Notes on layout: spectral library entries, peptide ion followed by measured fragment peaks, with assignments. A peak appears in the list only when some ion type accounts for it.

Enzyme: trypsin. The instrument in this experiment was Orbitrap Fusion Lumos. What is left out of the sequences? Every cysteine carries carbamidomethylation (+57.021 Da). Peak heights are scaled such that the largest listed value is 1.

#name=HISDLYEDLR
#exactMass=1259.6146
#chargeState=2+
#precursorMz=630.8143
m/z (Th)	abundance	Annotation
110.071	0.419	immonium H
175.119	0.108	y1
223.155	0.743	a2
251.150	0.375	b2
271.176	0.022	y2-NH3
288.203	0.548	y2
316.149	0.035	internal-ISD
338.182	0.027	b3
403.230	0.043	y3
453.208	0.061	b4
566.298	0.034	b5
695.334	0.057	y5
729.356	0.020	b6
808.419	0.232	y6
923.443	0.080	y7
973.425	0.078	b8
992.461	0.039	y8-H2O
1010.477	1.000	y8
1123.560	0.295	y9
Assignment confidence: 99%

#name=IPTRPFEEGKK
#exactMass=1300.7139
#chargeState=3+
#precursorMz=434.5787
m/z (Th)	abundance	Annotation
129.102	0.331	y1-H2O
130.086	0.090	y1-NH3
147.113	0.125	y1
186.123	0.089	internal-GK
275.207	0.021	y2
332.228	0.051	y3
355.208	0.074	internal-PTR
461.272	0.033	y4
599.329	0.022	internal-PTRPF
688.329	0.027	internal-PFEEGK
728.371	0.125	internal-PTRPFE
834.430	0.072	y7
1073.568	0.048	y9-H2O
1091.582	0.275	y9
1170.622	0.200	y10-H2O
1188.635	1.000	y10
Assignment confidence: 99%

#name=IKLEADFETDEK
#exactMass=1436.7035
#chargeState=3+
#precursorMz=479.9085
m/z (Th)	abundance	Annotation
102.055	0.245	immonium E
120.081	1.000	immonium F
129.102	0.662	y1-H2O
130.086	0.091	y1-NH3
147.112	0.183	y1
242.186	0.092	b2
258.144	0.413	y2-H2O
276.155	0.473	y2
391.180	0.168	y3
429.198	0.119	internal-LEAD
492.229	0.730	y4
603.261	0.297	y5-H2O
621.272	0.480	y5
670.377	0.393	b6
768.342	0.246	y6
817.446	0.091	b7
Assignment confidence: 99%

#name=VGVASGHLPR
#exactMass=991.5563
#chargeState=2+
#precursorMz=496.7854
m/z (Th)	abundance	Annotation
110.071	0.126	immonium H
129.102	0.226	a2
157.097	0.108	b2
175.119	0.116	y1
211.144	0.068	internal-LP
228.133	0.037	internal-GVA
251.149	0.043	internal-HL
256.166	0.166	b3
272.171	0.176	y2
385.255	0.083	y3
395.202	0.031	internal-SGHL
418.739	0.112	y8++
438.241	0.064	y9-H2O++
487.781	0.053	p-H2O++
488.282	0.062	p-H2O++ iso1
522.315	0.073	y4
579.334	0.288	y5
666.367	0.514	y6
737.405	1.000	y7
836.477	0.066	y8
893.495	0.529	y9
Assignment confidence: 99%

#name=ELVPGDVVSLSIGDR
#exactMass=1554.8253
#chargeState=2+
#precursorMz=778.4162
m/z (Th)	abundance	Annotation
155.081	0.029	internal-PG
175.119	0.071	y1
197.128	0.035	internal-VP
215.139	0.281	a2
225.123	0.068	b2-H2O
243.133	0.318	b2
270.108	0.231	internal-PGD
330.141	0.011	y3-NH3
347.167	0.028	y3
369.176	0.185	internal-VPGD
460.251	0.026	y4
468.245	0.071	internal-PGDVV
547.282	0.101	y5
555.276	0.014	internal-PGDVVS
660.366	0.066	y6
747.398	0.355	y7
846.466	0.304	y8
945.535	0.147	y9
1060.562	0.079	y10
1117.583	0.160	y11
1196.615	0.053	y12-H2O
1214.635	1.000	y12
1313.703	0.022	y13
Assignment confidence: 99%